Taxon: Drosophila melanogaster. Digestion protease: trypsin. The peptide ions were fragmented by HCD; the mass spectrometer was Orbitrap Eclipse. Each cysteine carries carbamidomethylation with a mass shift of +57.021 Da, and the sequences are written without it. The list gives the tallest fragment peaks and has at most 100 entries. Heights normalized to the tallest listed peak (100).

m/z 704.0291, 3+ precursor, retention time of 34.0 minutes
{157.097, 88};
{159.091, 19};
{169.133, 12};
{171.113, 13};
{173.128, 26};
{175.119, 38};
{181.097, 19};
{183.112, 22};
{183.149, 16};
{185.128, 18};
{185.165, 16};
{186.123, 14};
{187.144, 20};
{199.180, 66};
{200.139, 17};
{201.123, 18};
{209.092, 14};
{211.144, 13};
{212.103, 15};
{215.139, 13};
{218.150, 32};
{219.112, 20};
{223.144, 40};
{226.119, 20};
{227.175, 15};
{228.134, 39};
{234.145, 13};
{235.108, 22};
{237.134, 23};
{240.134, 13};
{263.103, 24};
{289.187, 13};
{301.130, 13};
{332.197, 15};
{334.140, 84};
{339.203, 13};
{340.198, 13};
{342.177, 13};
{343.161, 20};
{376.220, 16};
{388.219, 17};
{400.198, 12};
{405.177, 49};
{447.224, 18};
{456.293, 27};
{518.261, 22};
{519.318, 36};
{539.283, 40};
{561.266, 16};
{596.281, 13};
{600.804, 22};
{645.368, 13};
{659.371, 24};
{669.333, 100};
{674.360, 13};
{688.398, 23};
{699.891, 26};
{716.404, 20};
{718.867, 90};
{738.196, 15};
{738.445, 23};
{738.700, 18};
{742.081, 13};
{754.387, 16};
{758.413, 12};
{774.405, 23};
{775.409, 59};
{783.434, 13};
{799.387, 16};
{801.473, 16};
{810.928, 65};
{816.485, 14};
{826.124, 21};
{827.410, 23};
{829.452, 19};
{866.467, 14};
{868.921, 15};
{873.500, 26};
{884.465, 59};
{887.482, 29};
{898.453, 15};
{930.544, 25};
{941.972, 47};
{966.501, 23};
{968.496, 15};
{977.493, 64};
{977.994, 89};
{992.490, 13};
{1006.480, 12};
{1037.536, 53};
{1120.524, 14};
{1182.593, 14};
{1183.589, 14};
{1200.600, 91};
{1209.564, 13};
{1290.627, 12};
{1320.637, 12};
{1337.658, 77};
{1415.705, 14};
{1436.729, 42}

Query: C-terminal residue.
K = lysine.

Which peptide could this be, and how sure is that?
GVADFAIVHYAGRVDYSAAK
Estimated confidence: 0.99

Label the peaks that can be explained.
157.097 [b2], 171.113 [internal VA], 185.128 [internal AI], 200.139 [a3], 201.123 [y2-NH3], 218.150 [y2], 219.112 [internal FA], 228.134 [b3], 235.108 [internal YA], 237.134 [internal VH], 263.103 [internal DF], 289.187 [y3], 301.130 [internal HY], 332.197 [internal FAI], 334.140 [internal ADF], 343.161 [b4], 376.220 [y4], 400.198 [internal VHY], 405.177 [internal ADFA], 447.224 [internal DFAI], 539.283 [y5], 561.266 [b6], 600.804 [y11²⁺], 669.333 [y12²⁺], 718.867 [y13²⁺], 775.409 [y14²⁺], 810.928 [y15²⁺], 884.465 [y16²⁺], 941.972 [y17²⁺], 966.501 [y9], 968.496 [y18-H2O²⁺], 977.493 [y18²⁺], 977.994 [y18²⁺ iso1], 1037.536 [y10], 1182.593 [y11-H2O], 1183.589 [b12-H2O], 1200.600 [y11], 1320.637 [y12-NH3], 1337.658 [y12], 1436.729 [y13]

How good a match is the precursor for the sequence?
The m/z calculates to 704.0287, so the error is +0.5 ppm.